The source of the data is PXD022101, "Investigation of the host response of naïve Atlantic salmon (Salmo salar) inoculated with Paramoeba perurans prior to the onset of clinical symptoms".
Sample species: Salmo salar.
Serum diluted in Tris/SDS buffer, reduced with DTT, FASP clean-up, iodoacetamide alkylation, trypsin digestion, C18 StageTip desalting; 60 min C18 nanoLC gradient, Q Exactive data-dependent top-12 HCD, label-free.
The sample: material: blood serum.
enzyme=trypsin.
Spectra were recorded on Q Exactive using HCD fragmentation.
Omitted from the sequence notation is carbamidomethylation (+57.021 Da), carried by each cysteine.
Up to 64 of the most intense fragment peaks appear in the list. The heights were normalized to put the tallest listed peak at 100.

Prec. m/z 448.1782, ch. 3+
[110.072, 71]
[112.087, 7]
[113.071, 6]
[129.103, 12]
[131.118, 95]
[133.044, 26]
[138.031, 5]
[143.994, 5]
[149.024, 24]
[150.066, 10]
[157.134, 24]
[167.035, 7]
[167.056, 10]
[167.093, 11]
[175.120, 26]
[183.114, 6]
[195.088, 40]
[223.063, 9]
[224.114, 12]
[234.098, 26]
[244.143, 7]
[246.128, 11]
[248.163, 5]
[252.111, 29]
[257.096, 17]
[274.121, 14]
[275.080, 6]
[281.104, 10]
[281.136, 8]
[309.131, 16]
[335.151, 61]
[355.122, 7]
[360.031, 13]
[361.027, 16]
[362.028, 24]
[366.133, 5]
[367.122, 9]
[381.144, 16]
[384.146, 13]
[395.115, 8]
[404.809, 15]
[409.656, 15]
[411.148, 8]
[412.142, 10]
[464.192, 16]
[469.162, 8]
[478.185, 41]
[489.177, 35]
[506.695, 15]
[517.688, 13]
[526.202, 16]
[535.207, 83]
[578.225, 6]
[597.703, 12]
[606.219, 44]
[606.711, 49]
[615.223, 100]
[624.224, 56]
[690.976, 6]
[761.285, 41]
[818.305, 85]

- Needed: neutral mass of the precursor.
  1341.513 Da. Working: subtract the proton mass 1.00728 from the m/z, then multiply by 3.

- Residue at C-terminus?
  R, arginine.

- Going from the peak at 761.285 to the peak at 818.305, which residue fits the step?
  The interval measures 57.020 and matches glycine (G), residue mass 57.021.

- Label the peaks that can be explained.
  imm. H at 110.072, imm. R-NH3 at 112.087, imm. C(cam) at 133.044, internal GH-CO at 167.093, y1 at 175.120, internal GH at 195.088, a2 at 246.128, internal GGH at 252.111, b2 at 274.121, internal CGG at 275.080, internal GGHG at 309.131, y2 at 335.151, y5++ at 381.144, y6++ at 409.656, internal CGGH at 412.142, y3 at 464.192, y7++ at 478.185, y8++ at 506.695, y9-H2O++ at 526.202, y9++ at 535.207, y4-H2O at 606.219, y10-NH3++ at 606.711, y10++ at 615.223, y4 at 624.224, y5 at 761.285, y6 at 818.305

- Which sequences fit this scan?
  1. LCGGHGHCECR (99%)